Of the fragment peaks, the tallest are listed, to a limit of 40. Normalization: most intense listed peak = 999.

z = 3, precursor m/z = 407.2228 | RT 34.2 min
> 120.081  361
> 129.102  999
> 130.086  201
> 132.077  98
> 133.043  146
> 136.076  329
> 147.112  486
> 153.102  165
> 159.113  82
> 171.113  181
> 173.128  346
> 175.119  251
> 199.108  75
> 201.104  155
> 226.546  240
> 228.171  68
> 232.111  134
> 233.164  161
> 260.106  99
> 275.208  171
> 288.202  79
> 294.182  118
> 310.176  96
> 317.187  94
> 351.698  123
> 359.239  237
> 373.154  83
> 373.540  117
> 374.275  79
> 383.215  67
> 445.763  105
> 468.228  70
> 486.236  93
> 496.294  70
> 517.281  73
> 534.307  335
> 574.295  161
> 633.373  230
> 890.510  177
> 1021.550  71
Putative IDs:
1) TPMGSLVC[Carbamidomethyl]VKK: very strong
Molecular formula: C52H94N14O15S2 | Error: +0.1 ppm | Explained intensity: 51% | Bond coverage: 8 of 10 | Protein's organism: Fervidobacterium pennivorans | Measured neutral mass: 1218.647 Da
Assignments: 147.11 (y1 +K) | 275.21 (y2 +K) | 374.28 (y3 +V) | 534.31 (y4 +C[Carbamidomethyl]) | 633.37 (y5 +V) | 317.19 (y5²⁺) | 890.51 (y8 +GSL) | 445.76 (y8²⁺) | 1021.55 (y9 +M) | 373.54 (y10³⁺ +P) | 199.11 (b2 +TP) | 129.10 (y1-H2O) | 130.09 (y1-NH3) | 517.28 (y4-NH3) | 171.11 (a2) | 373.15 (internal-PMGS) | 486.24 (internal-PMGSL) | 133.04 (Imm-C(cam))

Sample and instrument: Organism(s): Fervidobacterium pennivorans DSM 9078. Sample details: strain: DSM 9078; genome: CP003260. The proteins underwent trypsin digestion. Spectra from Orbitrap Exploris 480.